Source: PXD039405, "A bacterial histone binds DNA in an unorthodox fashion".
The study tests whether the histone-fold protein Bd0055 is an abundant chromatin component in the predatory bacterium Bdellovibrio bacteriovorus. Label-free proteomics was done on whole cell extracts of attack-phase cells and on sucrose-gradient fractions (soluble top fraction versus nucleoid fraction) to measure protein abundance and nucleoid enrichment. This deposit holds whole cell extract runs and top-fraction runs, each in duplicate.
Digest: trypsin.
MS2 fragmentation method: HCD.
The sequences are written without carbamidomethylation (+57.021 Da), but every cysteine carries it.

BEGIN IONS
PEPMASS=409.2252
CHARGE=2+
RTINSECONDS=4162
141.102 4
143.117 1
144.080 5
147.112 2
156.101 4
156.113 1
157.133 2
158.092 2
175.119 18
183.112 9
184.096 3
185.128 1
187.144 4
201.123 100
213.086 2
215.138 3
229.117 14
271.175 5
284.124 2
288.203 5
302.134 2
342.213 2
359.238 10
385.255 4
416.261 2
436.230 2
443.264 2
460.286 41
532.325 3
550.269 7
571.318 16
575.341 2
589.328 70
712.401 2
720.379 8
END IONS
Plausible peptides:
#1 DLETAIR (confidence 0.70)
#2 DIETAIR (confidence 0.25)
Neutral mass: 816.436 Da
Annotation, taking the likeliest candidate:
175.119	y1
288.203	y2
359.238	y3
460.286	y4
589.328	y5
229.117	b2
158.092	y1-NH3
271.175	y2-NH3
342.213	y3-NH3
443.264	y4-NH3
571.318	y5-H2O
201.123	a2
157.133	int AI-CO
185.128	int AI
284.124	int ETA-H2O
302.134	int ETA